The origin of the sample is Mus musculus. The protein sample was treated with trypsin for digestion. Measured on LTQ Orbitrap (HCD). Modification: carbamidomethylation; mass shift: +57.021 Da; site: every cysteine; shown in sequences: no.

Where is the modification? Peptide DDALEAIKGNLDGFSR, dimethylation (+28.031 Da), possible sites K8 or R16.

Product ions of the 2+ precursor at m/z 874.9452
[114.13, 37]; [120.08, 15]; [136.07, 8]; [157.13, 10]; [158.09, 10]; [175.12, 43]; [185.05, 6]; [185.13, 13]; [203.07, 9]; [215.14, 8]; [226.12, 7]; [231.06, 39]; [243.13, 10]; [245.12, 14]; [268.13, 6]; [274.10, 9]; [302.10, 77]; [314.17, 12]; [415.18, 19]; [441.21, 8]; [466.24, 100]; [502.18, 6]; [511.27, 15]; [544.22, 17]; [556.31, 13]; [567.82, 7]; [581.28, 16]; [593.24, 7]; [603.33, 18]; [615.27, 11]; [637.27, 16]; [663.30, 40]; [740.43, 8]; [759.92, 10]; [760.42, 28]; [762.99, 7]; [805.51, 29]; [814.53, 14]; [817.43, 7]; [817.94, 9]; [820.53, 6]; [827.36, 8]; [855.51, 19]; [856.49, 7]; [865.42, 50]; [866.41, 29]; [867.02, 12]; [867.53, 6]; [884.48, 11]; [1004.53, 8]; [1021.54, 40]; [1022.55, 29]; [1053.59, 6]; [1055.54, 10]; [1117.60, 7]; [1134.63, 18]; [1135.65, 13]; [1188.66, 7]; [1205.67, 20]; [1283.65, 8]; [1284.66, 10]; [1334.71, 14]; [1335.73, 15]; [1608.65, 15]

On the basis of y1 at 175.12, y4 at 466.24 and y8 at 865.42, the site that fits is K8, not R16. Site: K8. Peptide: DDALEAIK(+28.03)GNLDGFSR.

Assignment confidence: 90%
Assignments:
immonium F	120.08
AL-CO internal	157.13
y1-NH3	158.09
y1	175.12
AL internal	185.13
a2	203.07
LE-CO internal	215.14
b2	231.06
LE internal	243.13
y2-NH3	245.12
a3	274.10
b3	302.10
ALE internal	314.17
b4	415.18
y4	466.24
y9++	511.27
b5	544.22
y10++	567.82
y5	581.28
y11++	603.33
b6	615.27
y14++	759.92
y15++	817.43
y15++ M+1	817.94
a8	856.49
y8	865.42
b8	884.48
y9-NH3	1004.53
y9	1021.54
b10	1055.54
y10-NH3	1117.60
y10	1134.63
y11	1205.67
b12	1283.65
b12 M+1	1284.66
y12	1334.71
y12 M+1	1335.73